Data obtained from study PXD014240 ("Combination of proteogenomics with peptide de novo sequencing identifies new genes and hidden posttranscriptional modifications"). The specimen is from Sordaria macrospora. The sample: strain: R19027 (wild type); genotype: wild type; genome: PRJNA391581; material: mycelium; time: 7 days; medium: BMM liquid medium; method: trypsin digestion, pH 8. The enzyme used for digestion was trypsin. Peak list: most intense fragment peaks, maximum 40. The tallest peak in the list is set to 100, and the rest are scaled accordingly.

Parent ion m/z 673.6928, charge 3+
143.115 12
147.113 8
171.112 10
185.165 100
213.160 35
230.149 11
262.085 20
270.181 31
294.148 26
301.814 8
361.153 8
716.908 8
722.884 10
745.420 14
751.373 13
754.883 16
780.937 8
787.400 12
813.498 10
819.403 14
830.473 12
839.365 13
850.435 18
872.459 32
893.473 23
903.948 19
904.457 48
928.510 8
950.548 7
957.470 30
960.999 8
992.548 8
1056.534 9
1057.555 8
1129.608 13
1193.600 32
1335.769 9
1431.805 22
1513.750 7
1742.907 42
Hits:
1) VLGLESGGIHVTTFNSIM[Oxidation]K, highly likely
Modified residues: oxidation on M18
Calculated mass: 2018.0507 Da
Error: +2.9 ppm
Bond coverage: 7 of 18
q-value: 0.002
Neutral mass: 2018.057 Da
Peptide ends: one end was not made by the enzyme
Order not fixed by the main ion series: V1-L2, L4-I9, T12-I17
Matched peaks:
y1: 147.11
internal-LG: 171.11
a2: 185.17
b2: 213.16
y2-CH4SO: 230.15
b3: 270.18
y2: 294.15
b15-NH3++: 754.88
y8-CH4SO: 893.47
y17++: 903.95
y8: 957.47
y9: 1056.53
y10: 1193.60
y17-CH4SO: 1742.91